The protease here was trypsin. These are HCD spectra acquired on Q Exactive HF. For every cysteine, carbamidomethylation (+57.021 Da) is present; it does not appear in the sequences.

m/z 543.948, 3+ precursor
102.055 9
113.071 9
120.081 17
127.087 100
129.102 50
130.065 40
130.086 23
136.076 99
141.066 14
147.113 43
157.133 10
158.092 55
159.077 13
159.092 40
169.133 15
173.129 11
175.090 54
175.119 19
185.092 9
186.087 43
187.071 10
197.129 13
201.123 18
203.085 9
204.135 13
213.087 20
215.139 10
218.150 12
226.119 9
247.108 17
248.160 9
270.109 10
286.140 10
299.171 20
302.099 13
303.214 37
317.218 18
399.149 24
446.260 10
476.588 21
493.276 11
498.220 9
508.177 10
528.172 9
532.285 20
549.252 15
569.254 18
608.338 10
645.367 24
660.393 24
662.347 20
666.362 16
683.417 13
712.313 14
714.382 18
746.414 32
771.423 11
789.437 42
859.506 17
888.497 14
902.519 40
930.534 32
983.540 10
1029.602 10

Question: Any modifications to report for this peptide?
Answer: None.

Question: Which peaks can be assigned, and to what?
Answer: [(175.12, "y1"), (303.21, "y2"), (532.29, "y4"), (645.37, "y5"), (746.41, "y6"), (859.51, "y7"), (930.53, "y8"), (1029.60, "y9"), (608.34, "y11 2+"), (714.38, "y13 2+"), (476.59, "y13 3+"), (203.09, "b2"), (158.09, "y1-NH3"), (175.09, "a2"), (270.11, "int(PDG)"), (286.14, "int(GEV)"), (302.10, "int(DGE)"), (399.15, "int(PDGE)"), (498.22, "int(PDGEV)"), (569.25, "int(PDGEVA)"), (102.06, "E immonium")]

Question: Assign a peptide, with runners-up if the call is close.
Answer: AMPDGEVALTLNDKR
Est. probability: 0.99